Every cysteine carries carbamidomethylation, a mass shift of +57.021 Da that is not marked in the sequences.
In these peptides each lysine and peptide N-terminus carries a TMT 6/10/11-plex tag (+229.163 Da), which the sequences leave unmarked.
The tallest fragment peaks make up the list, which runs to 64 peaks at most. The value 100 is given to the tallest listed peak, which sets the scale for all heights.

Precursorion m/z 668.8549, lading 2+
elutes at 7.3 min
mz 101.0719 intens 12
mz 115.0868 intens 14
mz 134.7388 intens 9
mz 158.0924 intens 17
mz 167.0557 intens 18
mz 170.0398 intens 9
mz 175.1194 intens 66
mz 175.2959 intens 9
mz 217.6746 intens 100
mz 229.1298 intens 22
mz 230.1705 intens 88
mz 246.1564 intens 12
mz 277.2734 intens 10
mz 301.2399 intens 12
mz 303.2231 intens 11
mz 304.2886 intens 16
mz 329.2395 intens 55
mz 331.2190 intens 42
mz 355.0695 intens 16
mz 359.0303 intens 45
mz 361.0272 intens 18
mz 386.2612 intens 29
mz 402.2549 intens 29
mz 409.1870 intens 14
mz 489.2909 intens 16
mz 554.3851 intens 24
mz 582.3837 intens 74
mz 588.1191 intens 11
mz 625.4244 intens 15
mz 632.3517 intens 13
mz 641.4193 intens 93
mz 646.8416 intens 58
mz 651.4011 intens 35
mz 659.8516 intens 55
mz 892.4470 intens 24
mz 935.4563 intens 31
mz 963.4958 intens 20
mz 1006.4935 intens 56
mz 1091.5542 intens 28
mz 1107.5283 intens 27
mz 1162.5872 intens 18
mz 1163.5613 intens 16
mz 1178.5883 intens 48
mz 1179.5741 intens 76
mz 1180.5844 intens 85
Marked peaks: 175.1194 y1, 246.1564 y2, 935.4563 y9, 1006.4935 y10, 331.2190 b1, 402.2549 b2, 489.2909 b3, 963.4958 b8, 1091.5542 b9, 1162.5872 b10, 158.0924 y1-NH3, 229.1298 y2-NH3, 303.2231 a1, 659.8516 precursor-H2O 2+, 101.0719 Q immonium, 230.1705 whole tag
Likeliest peptide: TASTNSTAQAR
Posterior probability: 99%
Modifications: only the fixed ones
Molecular formula: C50[13C]4H94N17[15N]O21
Precursor mass error: +0.5 ppm
Intensity explained: 35%
Bond coverage: 6 of 10
Organism: Rattus norvegicus
Measured neutral mass: 1335.695 Da
Order not fixed by the main ion series: T4-A8

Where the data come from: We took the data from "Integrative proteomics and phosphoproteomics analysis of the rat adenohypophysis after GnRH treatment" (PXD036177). Origin (species): Rattus norvegicus. The sample: material: adenohypophysis; multiplexed conditions: negative control and GnRH (gonadorelin) treated. Protease used: trypsin. These are HCD spectra acquired on Q Exactive HF.